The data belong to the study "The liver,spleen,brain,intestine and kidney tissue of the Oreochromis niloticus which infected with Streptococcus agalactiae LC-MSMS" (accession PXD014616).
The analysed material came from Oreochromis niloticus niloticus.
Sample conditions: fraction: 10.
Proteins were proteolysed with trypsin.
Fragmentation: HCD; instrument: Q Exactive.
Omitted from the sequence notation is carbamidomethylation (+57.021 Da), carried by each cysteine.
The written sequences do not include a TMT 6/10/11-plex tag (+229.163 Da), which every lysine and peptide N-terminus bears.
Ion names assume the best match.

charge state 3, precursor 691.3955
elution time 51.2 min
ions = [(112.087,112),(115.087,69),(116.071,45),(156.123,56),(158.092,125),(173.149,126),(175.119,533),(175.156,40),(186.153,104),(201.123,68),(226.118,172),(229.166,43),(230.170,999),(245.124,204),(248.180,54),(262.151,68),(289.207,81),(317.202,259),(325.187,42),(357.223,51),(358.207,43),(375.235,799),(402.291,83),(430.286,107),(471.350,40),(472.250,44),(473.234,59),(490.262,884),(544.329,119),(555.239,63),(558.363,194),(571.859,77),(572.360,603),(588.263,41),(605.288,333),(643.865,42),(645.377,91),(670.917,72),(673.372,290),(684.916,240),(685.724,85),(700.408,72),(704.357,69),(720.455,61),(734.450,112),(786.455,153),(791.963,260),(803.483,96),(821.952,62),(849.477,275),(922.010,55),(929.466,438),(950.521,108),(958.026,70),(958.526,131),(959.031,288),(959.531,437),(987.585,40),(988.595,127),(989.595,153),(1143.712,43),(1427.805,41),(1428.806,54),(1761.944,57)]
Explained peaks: 175.119 y1+ +R | 262.151 y2+ +S | 375.235 y3+ +L | 490.262 y4+ +D | 605.288 y5+ +N[+0.9840] | 704.357 y6+ +V | 929.466 y8+ +PQ | 643.865 y9++ +K | 700.408 y10++ +L | 821.952 y12++ +NE | 317.202 b1+ +S | 430.286 b2+ +I | 544.329 b3+ +N | 673.372 b4+ +E | 786.455 b5+ +L | 1143.712 b6+ +K | 572.360 b6++ | 684.916 b8++ +PQ | 734.450 b9++ +V | 791.963 b10++ +N[+0.9840] | 849.477 b11++ +D | 158.092 y1-NH3+ | 245.124 y2-NH3+ | 357.223 y3-H2O+ | 358.207 y3-NH3+ | 472.250 y4-H2O+ | 473.234 y4-NH3+ | 588.263 y5-NH3+ | 289.207 a1+ | 402.291 a2+ | 645.377 a4+ | 685.724 parent-NH3+++ | 201.123 internal-LS | 226.118 internal-PQ | 325.187 internal-PQV | 471.350 internal-LK | 555.239 internal-PQVN[+0.9840]D | 112.087 Imm-R-NH3 | 230.170 whole tag
Rank 1: SINELKPQVN[+0.9840]DLSR [99%]
Precursor error: -1.6 ppm
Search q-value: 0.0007
From protein: Fibrinogen beta chain (fgb, I3K9D6)
Precursor neutral mass: 2071.165 Da
Order not fixed by the main ion series: P7-Q8